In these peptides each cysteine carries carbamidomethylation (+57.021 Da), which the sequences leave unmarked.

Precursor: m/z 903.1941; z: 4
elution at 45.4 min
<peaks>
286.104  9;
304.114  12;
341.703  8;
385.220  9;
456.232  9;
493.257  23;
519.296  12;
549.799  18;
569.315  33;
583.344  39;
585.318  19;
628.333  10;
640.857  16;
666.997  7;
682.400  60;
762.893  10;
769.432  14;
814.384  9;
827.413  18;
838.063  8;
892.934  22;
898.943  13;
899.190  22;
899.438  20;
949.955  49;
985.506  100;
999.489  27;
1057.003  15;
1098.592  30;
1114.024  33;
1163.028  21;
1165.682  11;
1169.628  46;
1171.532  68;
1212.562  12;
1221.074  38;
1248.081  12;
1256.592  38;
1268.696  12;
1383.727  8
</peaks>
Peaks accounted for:
519.296	y10²⁺
1165.682	y11
583.344	y11²⁺
640.857	y12²⁺
762.893	y14²⁺
827.413	y15²⁺
892.934	y16²⁺
949.955	y17²⁺
999.489	y18²⁺
1057.003	y19²⁺
1114.024	y20²⁺
1171.532	y21²⁺
1221.074	y22²⁺
814.384	y22³⁺
1256.592	y23²⁺
838.063	y23³⁺
456.232	b4
569.315	b5
682.400	b6
341.703	b6²⁺
769.432	b7
385.220	b7²⁺
985.506	b9
493.257	b9²⁺
1098.592	b10
549.799	b10²⁺
1169.628	b11
585.318	b11²⁺
1268.696	b12
1383.727	b13
1163.028	y21-NH3²⁺
1212.562	y22-NH3²⁺
1248.081	y23-NH3²⁺
898.943	parent-NH3⁴⁺
286.104	STD-H2O internal
304.114	STD internal
899.190	parent-NH3⁴⁺ iso1
899.438	parent-NH3⁴⁺ iso2
Best hit: RNANLISTDIAVDNDVNMEEDDKPGPSRPATVR
Probability correct: 99%
Elemental formula: C148H245N47O56S | Mass error: -0.4 ppm | Intensity explained: 98% | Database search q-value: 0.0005 | Measured neutral mass: 3608.747 Da

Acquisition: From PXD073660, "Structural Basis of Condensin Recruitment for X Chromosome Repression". The biological material was derived from Caenorhabditis elegans. Experimental condition: treatment: BS3 cross-linking; dose: 0.5 mM BS3; extract: in-gel trypsin digest of cross-linked bands. The proteins had been digested by trypsin. Measured on Orbitrap Ascend.